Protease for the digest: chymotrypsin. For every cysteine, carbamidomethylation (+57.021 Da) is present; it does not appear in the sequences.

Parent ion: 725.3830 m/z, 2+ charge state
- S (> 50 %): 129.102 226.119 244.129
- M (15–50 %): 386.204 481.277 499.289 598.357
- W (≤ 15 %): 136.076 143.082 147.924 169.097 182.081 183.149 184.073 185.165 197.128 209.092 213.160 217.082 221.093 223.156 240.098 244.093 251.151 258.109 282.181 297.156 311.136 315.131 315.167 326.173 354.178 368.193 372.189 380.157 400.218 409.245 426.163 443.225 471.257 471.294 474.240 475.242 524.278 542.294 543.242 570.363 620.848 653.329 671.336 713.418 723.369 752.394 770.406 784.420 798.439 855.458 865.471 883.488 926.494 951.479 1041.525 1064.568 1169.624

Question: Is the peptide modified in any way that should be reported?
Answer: The answer is no.

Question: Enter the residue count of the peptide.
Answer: Peptide length = 14 residues.

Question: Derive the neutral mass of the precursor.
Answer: 1448.751 Da, where the mass equals 2 times (m/z − 1.00728).

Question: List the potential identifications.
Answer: AADKLVEAGADKVY
Estimated confidence: confident, 99%

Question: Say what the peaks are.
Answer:
- 136.076: Y immonium
- 143.082: b2
- 182.081: y1
- 240.098: b3-H2O
- 244.093: int(GAD)
- 258.109: b3
- 315.131: int(AGAD)
- 315.167: int(ADK)
- 368.193: b4-H2O
- 372.189: int(GADK)
- 386.204: b4
- 409.245: y3
- 471.294: a5
- 481.277: b5-H2O
- 499.289: b5
- 524.278: y4
- 570.363: a6
- 598.357: b6
- 723.369: y7
- 798.439: b8
- 855.458: b9
- 926.494: b10
- 951.479: y9
- 1041.525: b11
- 1064.568: y10
- 1169.624: b12

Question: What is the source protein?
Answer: ribose-phosphate diphosphokinase (prps-1, Q6AHR3), residues 359 to 372.

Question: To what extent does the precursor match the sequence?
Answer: Calculated m/z: 725.3828; error: +0.2 ppm.